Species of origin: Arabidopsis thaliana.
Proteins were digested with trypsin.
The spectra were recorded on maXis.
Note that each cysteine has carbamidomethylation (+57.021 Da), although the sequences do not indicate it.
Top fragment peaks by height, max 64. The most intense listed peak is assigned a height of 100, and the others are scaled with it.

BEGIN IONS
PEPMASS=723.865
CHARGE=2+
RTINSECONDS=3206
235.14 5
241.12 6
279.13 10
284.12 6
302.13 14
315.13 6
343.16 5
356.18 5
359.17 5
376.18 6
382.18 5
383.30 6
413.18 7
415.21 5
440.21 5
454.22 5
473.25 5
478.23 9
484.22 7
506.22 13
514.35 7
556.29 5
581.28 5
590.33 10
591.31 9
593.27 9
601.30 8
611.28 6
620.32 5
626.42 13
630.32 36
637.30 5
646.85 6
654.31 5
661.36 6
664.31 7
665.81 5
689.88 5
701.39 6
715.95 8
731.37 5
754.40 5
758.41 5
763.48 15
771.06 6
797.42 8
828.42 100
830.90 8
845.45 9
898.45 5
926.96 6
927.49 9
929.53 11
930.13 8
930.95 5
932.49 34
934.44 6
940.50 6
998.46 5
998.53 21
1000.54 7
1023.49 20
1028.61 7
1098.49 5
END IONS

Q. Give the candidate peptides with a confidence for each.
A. AETFGIPTPEWAK
Certainty: 99%
Competing matches: none close

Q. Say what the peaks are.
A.
| m/z | ion |
|---|---|
| 828.42 | y7 |
| 630.32 | y5 |
| 998.53 | y9 |
| 302.13 | b3 |
| 506.22 | b5 |
| 478.23 | a5 |
| 601.30 | b6-H2O |
| 484.22 | PEWA internal |
| 413.18 | PEW internal |
| 611.28 | PTPEW internal |
| 284.12 | b3-H2O |
| 731.37 | y6 |

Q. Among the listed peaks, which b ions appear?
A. b3 and b5.